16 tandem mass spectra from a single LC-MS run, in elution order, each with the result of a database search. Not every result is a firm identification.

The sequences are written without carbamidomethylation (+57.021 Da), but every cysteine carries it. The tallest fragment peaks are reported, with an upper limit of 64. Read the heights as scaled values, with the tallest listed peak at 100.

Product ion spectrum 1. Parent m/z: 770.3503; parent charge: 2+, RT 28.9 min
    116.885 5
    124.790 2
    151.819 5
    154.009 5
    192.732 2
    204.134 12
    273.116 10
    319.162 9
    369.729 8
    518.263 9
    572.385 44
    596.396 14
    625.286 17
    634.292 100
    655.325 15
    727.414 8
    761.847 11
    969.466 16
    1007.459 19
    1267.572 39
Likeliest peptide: GGGTPYGASHHAGADGK [90%]
Assigned peaks:
    116.885 5 [n/a]
    124.790 2 [n/a]
    151.819 5 [n/a]
    154.009 5 [n/a]
    192.732 2 [n/a]
    204.134 12 [y2]
    273.116 10 [b4]
    319.162 9 [y3]
    369.729 8 [n/a]
    518.263 9 [y6]
    572.385 44 [n/a]
    596.396 14 [n/a]
    625.286 17 [y13-H2O++]
    634.292 100 [y13++]
    655.325 15 [y7]
    727.414 8 [n/a]
    761.847 11 [precursor-NH3++]
    969.466 16 [n/a]
    1007.459 19 [y11]
    1267.572 39 [y13]

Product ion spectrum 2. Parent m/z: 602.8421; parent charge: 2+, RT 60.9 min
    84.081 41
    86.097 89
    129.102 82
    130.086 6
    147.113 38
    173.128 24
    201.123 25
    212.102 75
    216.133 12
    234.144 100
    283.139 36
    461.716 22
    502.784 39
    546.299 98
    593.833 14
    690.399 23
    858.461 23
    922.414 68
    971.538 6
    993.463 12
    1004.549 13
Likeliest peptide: LSADKTELISK [99%]
Assigned peaks:
    84.081 41 [immonium K-NH3]
    86.097 89 [immonium L/I]
    129.102 82 [y1-H2O]
    130.086 6 [y1-NH3]
    147.113 38 [y1]
    173.128 24 [a2]
    201.123 25 [b2]
    212.102 75 [n/a]
    216.133 12 [y2-H2O]
    234.144 100 [y2]
    283.139 36 [n/a]
    461.716 22 [n/a]
    502.784 39 [y9++]
    546.299 98 [y10++]
    593.833 14 [precursor-H2O++]
    690.399 23 [y6]
    858.461 23 [b8]
    922.414 68 [n/a]
    971.538 6 [b9]
    993.463 12 [n/a]
    1004.549 13 [n/a]

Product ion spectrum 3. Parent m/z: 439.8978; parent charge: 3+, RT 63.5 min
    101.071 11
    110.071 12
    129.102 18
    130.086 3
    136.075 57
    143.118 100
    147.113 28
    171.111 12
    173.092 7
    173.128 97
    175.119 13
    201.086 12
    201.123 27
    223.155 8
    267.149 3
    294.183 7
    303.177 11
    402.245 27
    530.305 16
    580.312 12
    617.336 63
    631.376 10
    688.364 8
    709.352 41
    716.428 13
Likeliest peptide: SLAEQTASQVQR [99%]
Assigned peaks:
    101.071 11 [immonium Q]
    110.071 12 [n/a]
    129.102 18 [n/a]
    130.086 3 [n/a]
    136.075 57 [n/a]
    143.118 100 [n/a]
    147.113 28 [n/a]
    171.111 12 [n/a]
    173.092 7 [int. TA]
    173.128 97 [a2]
    175.119 13 [y1]
    201.086 12 [int. AE]
    201.123 27 [b2]
    223.155 8 [n/a]
    267.149 3 [n/a]
    294.183 7 [n/a]
    303.177 11 [y2]
    402.245 27 [y3]
    530.305 16 [y4]
    580.312 12 [n/a]
    617.336 63 [y5]
    631.376 10 [n/a]
    688.364 8 [n/a]
    709.352 41 [n/a]
    716.428 13 [n/a]

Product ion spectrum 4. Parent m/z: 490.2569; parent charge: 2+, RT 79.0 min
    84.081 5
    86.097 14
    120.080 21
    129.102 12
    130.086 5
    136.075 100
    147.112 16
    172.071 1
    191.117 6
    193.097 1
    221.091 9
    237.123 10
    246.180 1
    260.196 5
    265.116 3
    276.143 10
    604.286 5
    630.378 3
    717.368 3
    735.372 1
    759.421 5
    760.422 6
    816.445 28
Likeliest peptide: YGEQEILK [99%]
Assigned peaks:
    84.081 5 [immonium K-NH3]
    86.097 14 [immonium L/I]
    120.080 21 [n/a]
    129.102 12 [y1-H2O]
    130.086 5 [y1-NH3]
    136.075 100 [immonium Y]
    147.112 16 [y1]
    172.071 1 [n/a]
    191.117 6 [n/a]
    193.097 1 [a2]
    221.091 9 [b2]
    237.123 10 [n/a]
    246.180 1 [n/a]
    260.196 5 [y2]
    265.116 3 [n/a]
    276.143 10 [n/a]
    604.286 5 [n/a]
    630.378 3 [y5]
    717.368 3 [n/a]
    735.372 1 [n/a]
    759.421 5 [y6]
    760.422 6 [n/a]
    816.445 28 [y7]

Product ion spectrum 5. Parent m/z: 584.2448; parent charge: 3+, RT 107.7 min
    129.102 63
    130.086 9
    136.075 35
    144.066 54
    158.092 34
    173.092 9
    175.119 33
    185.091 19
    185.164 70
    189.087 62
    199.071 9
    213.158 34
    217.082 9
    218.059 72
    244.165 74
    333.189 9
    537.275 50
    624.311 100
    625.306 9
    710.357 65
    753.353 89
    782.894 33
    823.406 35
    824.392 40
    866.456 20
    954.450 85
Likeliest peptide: GCMGYEQTAESGFSAR [90%]
Assigned peaks:
    129.102 63 [n/a]
    130.086 9 [n/a]
    136.075 35 [immonium Y]
    144.066 54 [n/a]
    158.092 34 [y1-NH3]
    173.092 9 [int. TA]
    175.119 33 [y1]
    185.091 19 [n/a]
    185.164 70 [n/a]
    189.087 62 [int. ES-CO]
    199.071 9 [int. ES-H2O]
    213.158 34 [n/a]
    217.082 9 [int. ES]
    218.059 72 [b2]
    244.165 74 [n/a]
    333.189 9 [y3]
    537.275 50 [y5]
    624.311 100 [y6]
    625.306 9 [n/a]
    710.357 65 [n/a]
    753.353 89 [y7]
    782.894 33 [n/a]
    823.406 35 [n/a]
    824.392 40 [y8]
    866.456 20 [n/a]
    954.450 85 [n/a]

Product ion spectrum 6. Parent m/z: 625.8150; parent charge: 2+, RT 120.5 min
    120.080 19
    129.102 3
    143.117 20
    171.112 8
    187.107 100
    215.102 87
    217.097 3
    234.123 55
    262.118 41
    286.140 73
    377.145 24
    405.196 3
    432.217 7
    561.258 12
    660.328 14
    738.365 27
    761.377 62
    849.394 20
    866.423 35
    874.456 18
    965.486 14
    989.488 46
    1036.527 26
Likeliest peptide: DVAVQSFVEEK [99%]
Assigned peaks:
    120.080 19 [immonium F]
    129.102 3 [y1-H2O]
    143.117 20 [int. VA-CO]
    171.112 8 [int. VA]
    187.107 100 [a2]
    215.102 87 [b2]
    217.097 3 [n/a]
    234.123 55 [n/a]
    262.118 41 [n/a]
    286.140 73 [b3]
    377.145 24 [n/a]
    405.196 3 [y3]
    432.217 7 [n/a]
    561.258 12 [n/a]
    660.328 14 [n/a]
    738.365 27 [y6]
    761.377 62 [n/a]
    849.394 20 [y7-NH3]
    866.423 35 [y7]
    874.456 18 [n/a]
    965.486 14 [y8]
    989.488 46 [n/a]
    1036.527 26 [y9]

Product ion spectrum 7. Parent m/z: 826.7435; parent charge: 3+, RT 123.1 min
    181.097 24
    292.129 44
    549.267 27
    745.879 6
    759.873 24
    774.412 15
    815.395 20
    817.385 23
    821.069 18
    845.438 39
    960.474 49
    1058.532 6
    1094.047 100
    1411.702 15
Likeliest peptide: YQADLKRPDFFHDAAQETAVR [90%]
Assigned peaks:
    181.097 24 [n/a]
    292.129 44 [b2]
    549.267 27 [y10++]
    745.879 6 [n/a]
    759.873 24 [b12++]
    774.412 15 [y7]
    815.395 20 [n/a]
    817.385 23 [b13++]
    821.069 18 [precursor-NH3+++]
    845.438 39 [y8]
    960.474 49 [y9]
    1058.532 6 [y18++]
    1094.047 100 [y19++]
    1411.702 15 [n/a]

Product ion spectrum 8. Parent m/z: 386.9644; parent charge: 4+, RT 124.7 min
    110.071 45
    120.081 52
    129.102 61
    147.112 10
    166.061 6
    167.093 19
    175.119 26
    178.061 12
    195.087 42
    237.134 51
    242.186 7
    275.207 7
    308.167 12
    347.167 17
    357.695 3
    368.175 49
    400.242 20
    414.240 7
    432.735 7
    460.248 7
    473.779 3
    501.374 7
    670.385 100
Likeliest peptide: VHMLSIGHPLLGDR [99%]
Assigned peaks:
    110.071 45 [immonium H]
    120.081 52 [n/a]
    129.102 61 [n/a]
    147.112 10 [n/a]
    166.061 6 [n/a]
    167.093 19 [int. GH-CO]
    175.119 26 [y1]
    178.061 12 [n/a]
    195.087 42 [int. GH]
    237.134 51 [b2]
    242.186 7 [n/a]
    275.207 7 [n/a]
    308.167 12 [n/a]
    347.167 17 [y3]
    357.695 3 [n/a]
    368.175 49 [b3]
    400.242 20 [n/a]
    414.240 7 [n/a]
    432.735 7 [y8++]
    460.248 7 [y4]
    473.779 3 [n/a]
    501.374 7 [n/a]
    670.385 100 [y6]

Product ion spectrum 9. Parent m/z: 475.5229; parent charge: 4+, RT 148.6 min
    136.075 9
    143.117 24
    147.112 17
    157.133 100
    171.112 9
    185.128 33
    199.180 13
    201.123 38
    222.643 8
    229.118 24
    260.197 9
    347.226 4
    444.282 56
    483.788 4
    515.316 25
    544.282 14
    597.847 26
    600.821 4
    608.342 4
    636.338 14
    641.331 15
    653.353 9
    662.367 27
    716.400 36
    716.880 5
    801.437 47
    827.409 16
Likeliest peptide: ALIGLSEHHLEAIAPSLK [99%]
Assigned peaks:
    136.075 9 [n/a]
    143.117 24 [int. IG-CO]
    147.112 17 [y1]
    157.133 100 [a2]
    171.112 9 [int. IG]
    185.128 33 [b2]
    199.180 13 [n/a]
    201.123 38 [int. LS]
    222.643 8 [y4++]
    229.118 24 [n/a]
    260.197 9 [y2]
    347.226 4 [y3]
    444.282 56 [y4]
    483.788 4 [n/a]
    515.316 25 [y5]
    544.282 14 [n/a]
    597.847 26 [n/a]
    600.821 4 [b11++]
    608.342 4 [y11++]
    636.338 14 [b12++]
    641.331 15 [n/a]
    653.353 9 [n/a]
    662.367 27 [n/a]
    716.400 36 [n/a]
    716.880 5 [n/a]
    801.437 47 [y15++]
    827.409 16 [n/a]

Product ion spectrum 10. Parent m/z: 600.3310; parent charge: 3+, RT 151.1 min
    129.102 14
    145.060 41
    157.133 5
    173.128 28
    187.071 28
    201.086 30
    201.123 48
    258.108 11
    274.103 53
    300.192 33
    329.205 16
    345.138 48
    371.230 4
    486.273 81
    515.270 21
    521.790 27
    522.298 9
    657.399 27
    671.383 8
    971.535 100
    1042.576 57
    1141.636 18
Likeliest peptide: SGEAISLVAPDEEKLLK [90%]
Assigned peaks:
    129.102 14 [y1-H2O]
    145.060 41 [b2]
    157.133 5 [n/a]
    173.128 28 [int. IS-CO]
    187.071 28 [int. GE]
    201.086 30 [int. EA]
    201.123 48 [int. IS]
    258.108 11 [int. GEA]
    274.103 53 [b3]
    300.192 33 [int. SLV]
    329.205 16 [n/a]
    345.138 48 [b4]
    371.230 4 [y6-H2O++]
    486.273 81 [y8++]
    515.270 21 [n/a]
    521.790 27 [y9++]
    522.298 9 [n/a]
    657.399 27 [n/a]
    671.383 8 [y12++]
    971.535 100 [y8]
    1042.576 57 [y9]
    1141.636 18 [y10]

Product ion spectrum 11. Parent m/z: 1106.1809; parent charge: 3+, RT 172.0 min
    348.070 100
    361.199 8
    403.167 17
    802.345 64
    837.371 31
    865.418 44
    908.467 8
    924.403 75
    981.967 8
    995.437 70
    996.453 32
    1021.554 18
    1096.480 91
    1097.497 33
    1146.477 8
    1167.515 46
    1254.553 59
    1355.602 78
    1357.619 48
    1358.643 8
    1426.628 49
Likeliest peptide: HKDWIEVLGYEYGATQATSATASSSGGASSER [90%]
Assigned peaks:
    348.070 100 [n/a]
    361.199 8 [n/a]
    403.167 17 [n/a]
    802.345 64 [n/a]
    837.371 31 [y9]
    865.418 44 [n/a]
    908.467 8 [b7]
    924.403 75 [y10]
    981.967 8 [n/a]
    995.437 70 [y11]
    996.453 32 [n/a]
    1021.554 18 [b8]
    1096.480 91 [y12]
    1097.497 33 [n/a]
    1146.477 8 [n/a]
    1167.515 46 [y13]
    1254.553 59 [y14]
    1355.602 78 [y15]
    1357.619 48 [n/a]
    1358.643 8 [n/a]
    1426.628 49 [y16]

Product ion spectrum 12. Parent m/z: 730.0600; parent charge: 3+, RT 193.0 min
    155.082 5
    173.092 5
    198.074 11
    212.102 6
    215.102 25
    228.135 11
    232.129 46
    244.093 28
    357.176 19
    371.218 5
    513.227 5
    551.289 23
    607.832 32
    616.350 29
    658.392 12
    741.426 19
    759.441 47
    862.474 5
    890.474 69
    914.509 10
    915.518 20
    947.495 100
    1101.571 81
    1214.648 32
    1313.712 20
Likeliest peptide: RVTLSTTMGPGLVIDQSSLNV [90%]
Assigned peaks:
    155.082 5 [int. GP]
    173.092 5 [n/a]
    198.074 11 [n/a]
    212.102 6 [int. GPG]
    215.102 25 [y2-NH3]
    228.135 11 [int. LN]
    232.129 46 [y2]
    244.093 28 [n/a]
    357.176 19 [n/a]
    371.218 5 [b7-H2O++]
    513.227 5 [n/a]
    551.289 23 [b11++]
    607.832 32 [b12++]
    616.350 29 [n/a]
    658.392 12 [b6]
    741.426 19 [b7-H2O]
    759.441 47 [b7]
    862.474 5 [n/a]
    890.474 69 [b8]
    914.509 10 [n/a]
    915.518 20 [n/a]
    947.495 100 [b9]
    1101.571 81 [b11]
    1214.648 32 [b12]
    1313.712 20 [b13]
Probably co-isolated: AGDILLCQGAGDVGGLAPQLMK, charge 3, m/z 728.71; its peaks: b3 244.093, b4 357.176, y5 616.350, y9 914.509

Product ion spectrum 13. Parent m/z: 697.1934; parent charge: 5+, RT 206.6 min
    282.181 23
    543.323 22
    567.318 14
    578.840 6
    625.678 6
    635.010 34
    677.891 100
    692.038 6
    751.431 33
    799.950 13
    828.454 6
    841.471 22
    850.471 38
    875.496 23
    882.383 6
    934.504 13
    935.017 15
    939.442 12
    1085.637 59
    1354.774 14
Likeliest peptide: GLKPLAVIHGHAAFADTPALFPTAPIGAIDKLMK [60%] or anything else [40%]
Assigned peaks:
    282.181 23 [b3-NH3]
    543.323 22 [y10++]
    567.318 14 [b17+++]
    578.840 6 [y11++]
    625.678 6 [n/a]
    635.010 34 [n/a]
    677.891 100 [y13++]
    692.038 6 [n/a]
    751.431 33 [y14++]
    799.950 13 [b16++]
    828.454 6 [n/a]
    841.471 22 [b17-H2O++]
    850.471 38 [b17++]
    875.496 23 [y8]
    882.383 6 [n/a]
    934.504 13 [b19++]
    935.017 15 [n/a]
    939.442 12 [n/a]
    1085.637 59 [y10]
    1354.774 14 [y13]

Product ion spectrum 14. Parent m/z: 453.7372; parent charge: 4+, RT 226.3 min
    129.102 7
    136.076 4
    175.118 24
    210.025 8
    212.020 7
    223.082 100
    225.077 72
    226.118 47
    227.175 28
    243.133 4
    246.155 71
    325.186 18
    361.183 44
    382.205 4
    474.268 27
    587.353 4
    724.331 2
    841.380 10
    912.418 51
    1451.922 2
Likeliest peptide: FAAHDDIAALEALIDAR [90%]
Assigned peaks:
    129.102 7 [n/a]
    136.076 4 [n/a]
    175.118 24 [y1]
    210.025 8 [n/a]
    212.020 7 [n/a]
    223.082 100 [n/a]
    225.077 72 [n/a]
    226.118 47 [n/a]
    227.175 28 [int. LI]
    243.133 4 [int. LE]
    246.155 71 [y2]
    325.186 18 [n/a]
    361.183 44 [y3]
    382.205 4 [n/a]
    474.268 27 [y4]
    587.353 4 [y5]
    724.331 2 [n/a]
    841.380 10 [b8]
    912.418 51 [b9]
    1451.922 2 [n/a]

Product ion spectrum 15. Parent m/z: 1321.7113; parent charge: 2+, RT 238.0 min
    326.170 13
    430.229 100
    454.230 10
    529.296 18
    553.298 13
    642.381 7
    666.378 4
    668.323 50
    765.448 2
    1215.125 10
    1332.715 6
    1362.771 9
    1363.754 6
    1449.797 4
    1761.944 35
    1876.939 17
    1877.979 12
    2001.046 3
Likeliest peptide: IVPLDQVDPQSSPYFSLIIVPGEK via the M+1 peak [90%]
Assigned peaks:
    326.170 13 [int. PLD]
    430.229 100 [y4]
    454.230 10 [int. PLDQ]
    529.296 18 [y5]
    553.298 13 [int. PLDQV]
    642.381 7 [y6]
    666.378 4 [b6]
    668.323 50 [int. PLDQVD]
    765.448 2 [b7]
    1215.125 10 [y22++]
    1332.715 6 [n/a]
    1362.771 9 [y12]
    1363.754 6 [n/a]
    1449.797 4 [y13]
    1761.944 35 [y16]
    1876.939 17 [y17]
    1877.979 12 [n/a]
    2001.046 3 [n/a]

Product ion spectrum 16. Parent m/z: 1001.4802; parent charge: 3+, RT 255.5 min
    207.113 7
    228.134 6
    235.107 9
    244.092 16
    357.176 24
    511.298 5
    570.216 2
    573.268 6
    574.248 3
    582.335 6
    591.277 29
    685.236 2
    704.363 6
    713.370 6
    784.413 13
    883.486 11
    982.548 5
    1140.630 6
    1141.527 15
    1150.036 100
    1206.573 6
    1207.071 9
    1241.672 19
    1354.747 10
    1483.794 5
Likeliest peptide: SFINEIPDNQDDMEITSAVVAMAHNLK [99%]
Assigned peaks:
    207.113 7 [a2]
    228.134 6 [int. IN]
    235.107 9 [b2]
    244.092 16 [int. NE]
    357.176 24 [int. INE]
    511.298 5 [y4]
    570.216 2 [int. PDNQD]
    573.268 6 [b5-H2O]
    574.248 3 [b5-NH3]
    582.335 6 [y5]
    591.277 29 [b5]
    685.236 2 [n/a]
    704.363 6 [b6]
    713.370 6 [y6]
    784.413 13 [y7]
    883.486 11 [y8]
    982.548 5 [y9]
    1140.630 6 [y11]
    1141.527 15 [b10-NH3]
    1150.036 100 [y21++]
    1206.573 6 [y22++]
    1207.071 9 [y22++ isotope]
    1241.672 19 [y12]
    1354.747 10 [y13]
    1483.794 5 [y14]

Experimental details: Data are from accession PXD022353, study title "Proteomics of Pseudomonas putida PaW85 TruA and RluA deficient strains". Sample origin: Pseudomonas putida KT2440. Conditions of this sample: strain: PaW85 (KT2440 isogenic); material: whole cells; genotype: wild type; medium: M9 glucose + casamino acids; time: mid-log phase. Cleaved with trypsin. Recorded on LTQ Orbitrap XL.